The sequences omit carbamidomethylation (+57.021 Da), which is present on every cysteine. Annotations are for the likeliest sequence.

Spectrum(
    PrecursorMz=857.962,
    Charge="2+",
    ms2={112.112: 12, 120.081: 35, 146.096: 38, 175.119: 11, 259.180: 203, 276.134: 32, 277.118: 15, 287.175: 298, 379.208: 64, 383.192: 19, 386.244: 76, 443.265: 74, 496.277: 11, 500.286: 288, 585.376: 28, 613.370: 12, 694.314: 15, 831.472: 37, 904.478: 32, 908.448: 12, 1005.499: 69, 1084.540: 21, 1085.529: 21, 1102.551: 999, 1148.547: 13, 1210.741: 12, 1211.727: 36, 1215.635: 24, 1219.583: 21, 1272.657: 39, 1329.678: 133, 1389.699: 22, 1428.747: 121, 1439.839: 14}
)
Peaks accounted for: 175.12 = y1 +R; 379.21 = y3 +GF; 694.31 = y6 +AED; 908.45 = y8 +TL; 1005.50 = y9 +P; 1102.55 = y10 +P; 1215.64 = y11 +L; 1272.66 = y12 +G; 1329.68 = y13 +G; 1428.75 = y14 +V; 287.18 = b2 +(+26)-IF; 386.24 = b3 +V; 443.27 = b4 +G; 500.29 = b5 +G; 613.37 = b6 +L; 1084.54 = y10-H2O; 1085.53 = y10-NH3; 112.11 = a1; 259.18 = a2; 585.38 = a6; 120.08 = Imm-F
Leading candidate: (+26)-IFVGGLPPTLAEDGFR (85%)
Mods: an acetaldehyde adduct on the N-terminus
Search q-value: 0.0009
Measured neutral mass: 1713.909 Da
Residues whose order the peaks leave open: I1-F2, T9-L10, A11-D13, G14-F15

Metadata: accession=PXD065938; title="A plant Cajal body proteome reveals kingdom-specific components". Sample origin: Nicotiana benthamiana. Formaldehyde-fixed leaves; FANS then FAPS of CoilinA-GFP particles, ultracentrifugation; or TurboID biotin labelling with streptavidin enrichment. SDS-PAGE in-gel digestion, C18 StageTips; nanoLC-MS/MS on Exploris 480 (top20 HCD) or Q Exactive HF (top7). The sample: material: leaf nuclear fractions and isolated Cajal bodies; extract: fluorescence-activated sorted nuclei and particles, crosslink reversed; method: label-free, Orbitrap Exploris 480, top20 HCD; pooled peak list. Peptides were generated by digestion with trypsin. Note that fragments of known charge are reported as if singly charged.